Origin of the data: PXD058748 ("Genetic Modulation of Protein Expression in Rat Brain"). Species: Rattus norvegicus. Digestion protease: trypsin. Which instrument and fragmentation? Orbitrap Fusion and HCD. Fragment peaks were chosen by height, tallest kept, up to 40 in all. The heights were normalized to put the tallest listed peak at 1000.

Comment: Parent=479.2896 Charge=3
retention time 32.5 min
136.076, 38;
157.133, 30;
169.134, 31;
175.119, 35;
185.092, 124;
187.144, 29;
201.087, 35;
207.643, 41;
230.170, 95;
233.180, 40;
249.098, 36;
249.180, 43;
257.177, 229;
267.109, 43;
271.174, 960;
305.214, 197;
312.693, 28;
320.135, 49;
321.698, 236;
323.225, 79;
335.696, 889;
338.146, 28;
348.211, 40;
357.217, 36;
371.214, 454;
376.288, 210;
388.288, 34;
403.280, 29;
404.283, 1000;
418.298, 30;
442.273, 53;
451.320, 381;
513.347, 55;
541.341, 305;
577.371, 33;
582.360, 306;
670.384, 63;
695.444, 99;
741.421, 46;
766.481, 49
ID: (+304.21)-VHEALMK(+304.21)
Posterior probability: 99%
PTMs: a TMTpro tag on the N-terminus and a TMTpro tag on K7
Formula: C52[13C]14H112N12[15N]4O16S
Calculated mass: 1434.8514 Da
Share of listed intensity explained: 80%
Source protein: Sodium-driven chloride bicarbonate exchanger (Slc4a10, Q80ZA5)
Observed mass: 1434.847 Da
Order taken from the database: none
Assigned peaks:
b1+	404.283
b2++	271.174
b3++	335.696
b4++	371.214
y1+	451.320
y2+	582.360
b2+	541.341
a1+	376.288
tag ion	305.214
y3+	695.444
b3+	670.384
a2+	513.347
y4+	766.481
int. HEA-H2O	320.135
b4+	741.421
int. HE	267.109
int. HE-H2O	249.098
int. EA	201.087
int. HEA	338.146